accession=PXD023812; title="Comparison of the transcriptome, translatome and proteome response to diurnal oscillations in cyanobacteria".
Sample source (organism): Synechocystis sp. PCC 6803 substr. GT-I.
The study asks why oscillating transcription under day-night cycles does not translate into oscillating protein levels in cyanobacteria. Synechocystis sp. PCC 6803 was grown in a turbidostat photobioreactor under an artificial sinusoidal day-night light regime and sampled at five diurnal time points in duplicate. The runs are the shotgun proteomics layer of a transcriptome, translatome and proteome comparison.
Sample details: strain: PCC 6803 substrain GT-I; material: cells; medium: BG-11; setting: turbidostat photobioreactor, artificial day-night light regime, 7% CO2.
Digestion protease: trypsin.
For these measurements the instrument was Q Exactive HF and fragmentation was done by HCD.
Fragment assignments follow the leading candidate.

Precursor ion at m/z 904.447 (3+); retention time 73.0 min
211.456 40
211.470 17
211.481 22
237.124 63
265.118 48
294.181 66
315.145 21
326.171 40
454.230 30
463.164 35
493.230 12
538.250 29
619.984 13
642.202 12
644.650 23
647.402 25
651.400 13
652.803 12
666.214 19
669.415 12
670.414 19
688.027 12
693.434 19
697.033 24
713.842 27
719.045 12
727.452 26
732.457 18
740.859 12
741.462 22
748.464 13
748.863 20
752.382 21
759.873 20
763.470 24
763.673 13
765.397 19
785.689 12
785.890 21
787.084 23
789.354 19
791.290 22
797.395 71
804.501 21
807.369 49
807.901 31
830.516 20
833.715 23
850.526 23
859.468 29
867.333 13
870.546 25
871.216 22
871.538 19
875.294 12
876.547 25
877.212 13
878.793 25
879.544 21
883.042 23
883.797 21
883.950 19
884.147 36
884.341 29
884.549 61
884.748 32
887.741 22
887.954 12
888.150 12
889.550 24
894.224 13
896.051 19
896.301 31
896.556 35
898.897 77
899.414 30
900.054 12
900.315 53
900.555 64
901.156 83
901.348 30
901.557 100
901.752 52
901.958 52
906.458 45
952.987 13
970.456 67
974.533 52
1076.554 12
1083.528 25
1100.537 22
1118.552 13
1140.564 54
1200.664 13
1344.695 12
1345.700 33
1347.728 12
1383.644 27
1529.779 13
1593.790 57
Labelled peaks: y2 +FK 294.181; y4 +ED 538.250; y5^2 +I 326.171; y6 +T 752.382; y7 +M[Oxidation] 899.414; y8 +A 970.456; y10 +GL 1140.564; y12 +DQ 1383.644; y13^2 +L 748.863; y14 +P 1593.790; y14^2 797.395; y17^2 +PTI 952.987; b2 +TY 265.118; b4 +LD 493.230; b6 +WQ 807.369; b9 +PTI 1118.552; y8-CH4SO 906.458; y14-CH4SO 1529.779; y14-CH4SO^2 765.397; b6-H2O 789.354; b9-H2O 1100.537; a2 237.124; internal PLDQ 454.230
Interpretation: TYLDWQPTIPLDQGLAM[Oxidation]TIEDFK [secure, 99%]
Modified residues: oxidation on M17 | Molecular formula: C124H187N27O39S | Theoretical neutral mass: 2710.3200 Da | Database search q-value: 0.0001 | From protein: UDP-glucuronate decarboxylase (rfbB, P74036) | Organism: Synechocystis sp. | Precursor neutral mass: 2710.319 Da | Stretches of unproven order: T1-Y2, L3-D4, W5-Q6, P7-I9, D12-Q13, G14-L15, E20-D21, F22-K23